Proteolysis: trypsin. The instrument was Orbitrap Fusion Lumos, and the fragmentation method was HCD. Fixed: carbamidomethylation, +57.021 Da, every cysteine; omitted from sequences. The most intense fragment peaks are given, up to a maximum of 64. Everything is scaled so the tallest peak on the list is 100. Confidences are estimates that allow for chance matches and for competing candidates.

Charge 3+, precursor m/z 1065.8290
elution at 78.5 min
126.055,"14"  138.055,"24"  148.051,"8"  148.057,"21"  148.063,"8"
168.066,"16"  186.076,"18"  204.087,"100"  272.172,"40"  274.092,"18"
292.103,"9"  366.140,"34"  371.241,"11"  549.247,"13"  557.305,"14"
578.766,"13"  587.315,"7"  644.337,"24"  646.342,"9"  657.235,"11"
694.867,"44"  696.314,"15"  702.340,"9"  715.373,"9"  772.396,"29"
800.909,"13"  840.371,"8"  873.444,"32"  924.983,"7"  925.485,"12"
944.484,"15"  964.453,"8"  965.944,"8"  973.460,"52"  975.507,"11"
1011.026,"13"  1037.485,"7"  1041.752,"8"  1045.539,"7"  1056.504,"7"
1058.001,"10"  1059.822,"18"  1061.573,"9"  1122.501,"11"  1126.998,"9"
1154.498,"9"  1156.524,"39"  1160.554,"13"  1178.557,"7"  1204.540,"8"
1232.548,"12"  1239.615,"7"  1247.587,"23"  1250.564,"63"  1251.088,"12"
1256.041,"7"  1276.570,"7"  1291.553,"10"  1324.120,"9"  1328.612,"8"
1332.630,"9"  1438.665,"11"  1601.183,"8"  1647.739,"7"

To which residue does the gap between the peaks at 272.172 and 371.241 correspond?
That is a gap of 99.069, so it matches valine (V) (residue mass 99.068).

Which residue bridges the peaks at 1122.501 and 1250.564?
The residue matching the gap of 128.063 is glutamine (Q), residue mass 128.059.

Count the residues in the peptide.
It contains 32 residues.

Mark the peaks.
- 272.17: y2
- 371.24: y3
- 587.32: y5
- 644.34: y6
- 715.37: y7
- 772.40: y8
- 873.44: y9
- 944.48: y10
- 1160.55: y12
- 1247.59: y13
- 973.46: y20(2+)
- 1037.49: y21(2+)
- 1178.56: y24(2+)
- 1324.12: y27(2+)
- 549.25: b5
- 696.31: b6
- 840.37: b8
- 1122.50: b11
- 1250.56: b12
- 964.45: y20-H2O(2+)
- 1232.55: b12-H2O
- 1059.82: p-H2O(3+)

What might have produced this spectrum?
#1 SGAWFFGSGPQQPSQDGTLSDTATGAGSEVPR - 99%